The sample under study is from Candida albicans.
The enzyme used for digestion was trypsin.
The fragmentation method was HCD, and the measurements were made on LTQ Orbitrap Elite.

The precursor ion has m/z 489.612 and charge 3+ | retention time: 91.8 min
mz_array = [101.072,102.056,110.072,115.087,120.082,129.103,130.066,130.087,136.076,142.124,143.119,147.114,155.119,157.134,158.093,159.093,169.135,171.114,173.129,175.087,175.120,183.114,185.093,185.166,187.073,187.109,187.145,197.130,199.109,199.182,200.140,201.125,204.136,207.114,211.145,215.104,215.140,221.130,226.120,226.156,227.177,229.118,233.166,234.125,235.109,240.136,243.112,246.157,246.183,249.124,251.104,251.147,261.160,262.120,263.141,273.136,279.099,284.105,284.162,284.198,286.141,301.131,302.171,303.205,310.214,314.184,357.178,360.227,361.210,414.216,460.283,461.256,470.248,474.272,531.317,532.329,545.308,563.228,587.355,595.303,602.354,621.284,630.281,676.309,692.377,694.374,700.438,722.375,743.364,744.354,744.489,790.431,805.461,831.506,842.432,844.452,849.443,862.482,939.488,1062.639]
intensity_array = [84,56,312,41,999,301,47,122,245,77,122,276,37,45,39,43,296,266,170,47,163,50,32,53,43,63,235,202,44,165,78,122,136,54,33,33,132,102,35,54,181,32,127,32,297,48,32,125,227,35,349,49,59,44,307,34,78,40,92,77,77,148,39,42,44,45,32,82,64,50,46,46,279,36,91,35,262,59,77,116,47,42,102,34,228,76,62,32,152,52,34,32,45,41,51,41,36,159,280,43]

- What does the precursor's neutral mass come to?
  With 1.00728 as the proton mass, (m/z − 1.00728) × 3 = 1465.814 Da.

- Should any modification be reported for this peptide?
  Yes, it carries carbamidomethylation on C9.

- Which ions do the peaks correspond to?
  175.12  y1
246.16  y2
470.25  y4
630.28  y5
743.36  y6
842.43  y7
939.49  y8
215.14  b2
158.09  y1-NH3
197.13  b2-H2O
310.21  b3-H2O
187.15  a2
110.07  imm H

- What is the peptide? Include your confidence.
  ITLSIPVIC[+57.0215]HSAR
How sure: 99%
Likely also present: DFYHLSTAAVDVK [z=3] - y1 147.11, y2 246.18, y3 361.21, y5 531.32, b4 563.23, y6 602.35, b5 676.31, y8 790.43